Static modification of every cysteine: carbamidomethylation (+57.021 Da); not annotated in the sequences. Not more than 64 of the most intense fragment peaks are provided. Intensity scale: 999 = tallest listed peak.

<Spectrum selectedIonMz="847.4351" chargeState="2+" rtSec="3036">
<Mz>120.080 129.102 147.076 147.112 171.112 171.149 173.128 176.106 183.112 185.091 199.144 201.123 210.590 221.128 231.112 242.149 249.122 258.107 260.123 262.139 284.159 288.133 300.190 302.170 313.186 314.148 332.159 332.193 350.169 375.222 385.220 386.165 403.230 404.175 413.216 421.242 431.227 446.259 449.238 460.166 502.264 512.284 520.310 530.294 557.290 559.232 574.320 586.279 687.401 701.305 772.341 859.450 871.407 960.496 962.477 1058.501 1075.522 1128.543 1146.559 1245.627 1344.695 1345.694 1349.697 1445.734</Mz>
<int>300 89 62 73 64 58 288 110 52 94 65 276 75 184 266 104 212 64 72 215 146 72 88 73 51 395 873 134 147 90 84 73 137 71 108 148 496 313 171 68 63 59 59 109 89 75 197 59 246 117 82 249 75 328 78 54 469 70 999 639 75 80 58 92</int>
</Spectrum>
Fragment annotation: y11 = 1146.559, b3-H2O = 332.159, y12 = 1245.627, b4-H2O = 431.227, y10 = 1075.522, y9 = 960.496, y4 = 446.259, imm(F) = 120.080, TV-CO internal = 173.128, TV internal = 201.123, b2-H2O = 231.112, y8 = 859.450, y6 = 687.401, y2 = 262.139, b2 = 249.122, y5 = 574.320, a2 = 221.128, b4 = 449.238, a4 = 421.242, b3 = 350.169, TTV-H2O internal = 284.159, b5-H2O = 530.294, IQ internal = 242.149, y14 = 1445.734, y3 = 375.222, y5-NH3 = 557.290, y1-H2O = 129.102, TVV internal = 300.190, y13 isotope = 1345.694, y13 = 1344.695, y1 = 147.112, TTV internal = 302.170, y11-H2O = 1128.543, VV internal = 199.144, VA internal = 171.112, VV-CO internal = 171.149, y10-NH3 = 1058.501, TV-H2O internal = 183.112, IQA internal = 313.186
Hits:
1. FTTVVADTGDIQAIDK (confidence 99%)
Molecular formula: C74H120N18O27
Precursor mass error: -0.8 ppm
Intensity explained: 78%
Backbone bonds with an ion: 13 of 15
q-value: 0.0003
Precursor neutral mass: 1692.856 Da
Peptide ends: one end was not made by the enzyme
Order taken from the database: F1-T2, G9-D10

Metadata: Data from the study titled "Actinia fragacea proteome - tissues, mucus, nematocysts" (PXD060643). In terms of species, the sample is from Actinia fragacea. Experimental condition: extract: SDT buffer protein extract, trypsin digest. The enzyme used for digestion was trypsin. MS2 spectra: HCD, acquired on Q Exactive HF.